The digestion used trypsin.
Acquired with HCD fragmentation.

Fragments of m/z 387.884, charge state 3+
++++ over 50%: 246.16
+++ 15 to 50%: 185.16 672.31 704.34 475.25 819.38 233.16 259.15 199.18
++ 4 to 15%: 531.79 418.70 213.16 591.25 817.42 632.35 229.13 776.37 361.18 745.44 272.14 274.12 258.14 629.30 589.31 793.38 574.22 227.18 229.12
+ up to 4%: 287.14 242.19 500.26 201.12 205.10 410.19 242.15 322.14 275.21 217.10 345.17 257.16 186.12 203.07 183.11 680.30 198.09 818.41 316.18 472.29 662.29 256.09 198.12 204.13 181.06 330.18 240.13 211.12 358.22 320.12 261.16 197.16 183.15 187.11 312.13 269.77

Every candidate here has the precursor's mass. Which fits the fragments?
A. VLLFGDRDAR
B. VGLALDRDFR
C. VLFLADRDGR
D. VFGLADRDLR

A - VLLFGDRDAR. Number of matched b and y ions: 8 for A, 1 for B, 4 for C and 1 for D.

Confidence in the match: 0.99
Peak labels: y2 +AR (246.16), y3 +D (361.18), y4++ +R (259.15), y6++ +GD (345.17), y7++ +F (418.70), y8++ +L (475.25), y9++ +L (531.79), b2 +VL (213.16), y2-NH3 (229.13), y4-NH3 (500.26), y6-NH3 (672.31), y7-NH3 (819.38), y7-NH3++ (410.19), a2 (185.16), internal LL-CO (199.18), internal FG (205.10), internal LL (227.18), internal LF-CO (233.16), internal LF (261.16), internal DR (272.14), internal FGD (320.12)